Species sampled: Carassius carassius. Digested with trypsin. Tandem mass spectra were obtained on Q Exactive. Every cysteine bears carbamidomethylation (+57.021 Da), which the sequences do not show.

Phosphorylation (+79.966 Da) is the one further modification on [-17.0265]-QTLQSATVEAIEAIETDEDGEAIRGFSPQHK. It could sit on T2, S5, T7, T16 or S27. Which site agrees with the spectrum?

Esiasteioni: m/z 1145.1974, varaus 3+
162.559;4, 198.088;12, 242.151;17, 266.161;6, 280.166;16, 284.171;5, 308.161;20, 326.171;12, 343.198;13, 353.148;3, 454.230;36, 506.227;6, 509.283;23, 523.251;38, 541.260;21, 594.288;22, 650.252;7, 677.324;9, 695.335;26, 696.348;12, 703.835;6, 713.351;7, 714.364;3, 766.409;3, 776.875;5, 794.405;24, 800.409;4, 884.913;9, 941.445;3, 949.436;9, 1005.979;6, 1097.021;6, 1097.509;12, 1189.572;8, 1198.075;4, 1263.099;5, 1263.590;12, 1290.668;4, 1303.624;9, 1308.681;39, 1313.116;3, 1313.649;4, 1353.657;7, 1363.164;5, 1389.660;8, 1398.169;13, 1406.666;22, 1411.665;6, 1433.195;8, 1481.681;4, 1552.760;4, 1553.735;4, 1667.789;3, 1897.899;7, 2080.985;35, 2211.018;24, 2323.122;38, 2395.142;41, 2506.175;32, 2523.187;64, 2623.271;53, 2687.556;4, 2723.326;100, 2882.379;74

Take y12(2+) at 703.835 and y12 at 1406.666: this evidence fits S27 and not T16. Checked against y12(2+) at 703.835, b7 at 713.351 and y12 at 1406.666: S27 fits, no fit for T7. The site that agrees with b5 at 541.260, b7 at 713.351 and y12 at 1406.666 is S27 and not S5. Result: site S27, [-17.0265]-QTLQSATVEAIEAIETDEDGEAIRGFS[+79.9663]PQHK.

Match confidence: confident
Peaks accounted for: 284.171 [y2] | 509.283 [y4] | 1406.666 [y12] | 703.835 [y12(2+)] | 1411.665 [y25(2+)] | 326.171 [b3] | 454.230 [b4] | 541.260 [b5] | 713.351 [b7] | 941.445 [b9] | 266.161 [y2-H2O] | 1308.681 [y12-H3PO4] | 1552.760 [y14-H3PO4] | 776.875 [y14-H3PO4(2+)] | 1667.789 [y15-H3PO4] | 884.913 [y16-H3PO4(2+)] | 1897.899 [y17-H3PO4] | 949.436 [y17-H3PO4(2+)] | 1005.979 [y18-H3PO4(2+)] | 2211.018 [y20-H3PO4] | 2395.142 [y22-H3PO4] | 1198.075 [y22-H3PO4(2+)] | 2623.271 [y24-H3PO4] | 1398.169 [y26-H3PO4(2+)] | 2882.379 [y27-H3PO4] | 1481.681 [y27-H2O(2+)] | 308.161 [b3-H2O] | 523.251 [b5-H2O] | 594.288 [b6-H2O] | 695.335 [b7-H2O] | 794.405 [b8-H2O] | 242.151 [int(LQ)] | 343.198 [int(TLQ)]